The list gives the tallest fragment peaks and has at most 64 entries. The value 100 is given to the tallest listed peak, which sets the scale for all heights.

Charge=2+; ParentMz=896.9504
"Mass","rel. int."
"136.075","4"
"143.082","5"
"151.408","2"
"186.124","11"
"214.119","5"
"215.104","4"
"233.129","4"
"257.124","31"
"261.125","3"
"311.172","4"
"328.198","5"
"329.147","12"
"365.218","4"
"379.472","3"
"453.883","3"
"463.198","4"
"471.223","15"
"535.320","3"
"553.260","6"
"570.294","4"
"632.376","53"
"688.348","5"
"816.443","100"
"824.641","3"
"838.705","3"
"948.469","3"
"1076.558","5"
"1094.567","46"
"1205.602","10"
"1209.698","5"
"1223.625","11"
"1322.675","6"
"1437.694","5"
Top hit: AANVDVEPYW[Oxidation]PGLFAK
How sure: possible, 60%
Alternative assignments: AANVDVEP[Oxidation]YWPGLFAK - unlikely, 15%
Same sequence; the site is what is uncertain.
Neutral mass: 1791.886 Da
Peak labels, taking the likeliest candidate:
365.218 y3
535.320 y5
632.376 y6
1094.567 y9
1223.625 y10
1322.675 y11
1437.694 y12
143.082 b2
257.124 b3
471.223 b5
570.294 b6
1205.602 y10-H2O
553.260 b6-NH3
186.124 int NV-CO
214.119 int NV
215.104 int VD
233.129 int PY-CO
261.125 int PY
329.147 int NVD
463.198 int PYW[Oxidation]
136.075 imm. Y

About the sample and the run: The study's record names Spodoptera frugiperda and Trichoplusia ni. The peptides result from digestion with trypsin. These are deconvoluted peaks, so an ion of higher charge, the precursor included, can appear at its 1+ m/z.